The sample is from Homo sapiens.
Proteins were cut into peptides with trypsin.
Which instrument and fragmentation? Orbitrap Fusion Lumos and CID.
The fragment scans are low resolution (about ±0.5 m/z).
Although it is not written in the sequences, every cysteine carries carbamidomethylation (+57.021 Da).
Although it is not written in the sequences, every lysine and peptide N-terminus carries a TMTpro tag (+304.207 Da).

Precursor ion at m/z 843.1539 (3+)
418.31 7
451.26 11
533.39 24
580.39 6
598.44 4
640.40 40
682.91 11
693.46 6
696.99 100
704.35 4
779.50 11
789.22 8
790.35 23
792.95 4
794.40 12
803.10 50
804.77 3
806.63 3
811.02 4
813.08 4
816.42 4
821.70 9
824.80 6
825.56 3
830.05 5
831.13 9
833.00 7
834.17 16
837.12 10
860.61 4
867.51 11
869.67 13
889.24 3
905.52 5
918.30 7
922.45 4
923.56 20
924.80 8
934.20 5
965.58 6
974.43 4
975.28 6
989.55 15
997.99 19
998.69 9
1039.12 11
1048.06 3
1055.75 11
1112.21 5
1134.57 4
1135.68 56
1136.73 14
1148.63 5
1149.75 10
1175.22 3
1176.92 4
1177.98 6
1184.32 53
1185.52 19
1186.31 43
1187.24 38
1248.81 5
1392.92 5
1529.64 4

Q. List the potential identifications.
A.
1) IDQEGKIPDETLEK, confident

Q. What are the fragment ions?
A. b1 (418.31) | y1 (451.26) | b2 (533.39) | y2 (580.39) | b6^2 (640.40) | y3 (693.46) | b7^2 (696.99) | b4 (790.35) | y4 (794.40) | b9^2 (803.10) | prec-H2O^3 (837.12) | y10-H2O^2 (860.61) | b10^2 (867.51) | y10^2 (869.67) | y5-H2O (905.52) | b11^2 (918.30) | y5 (923.56) | y11^2 (934.20) | b12-H2O^2 (965.58) | y12-NH3^2 or y12-H2O^2 (989.55) | y12^2 (997.99) | b13^2 (1039.12) | y13^2 (1055.75) | y7 (1135.68) | y7 13C (1136.73) | y8 (1248.81) | b7 (1392.92)

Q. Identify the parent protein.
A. Complex I assembly factor ACAD9, mitochondrial (ACAD9, Q9H845), residues 87 to 100.

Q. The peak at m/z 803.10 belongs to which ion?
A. It is b9^2 at m/z 803.10: the first 9 residues (IDQEGKIPD), charge 2+.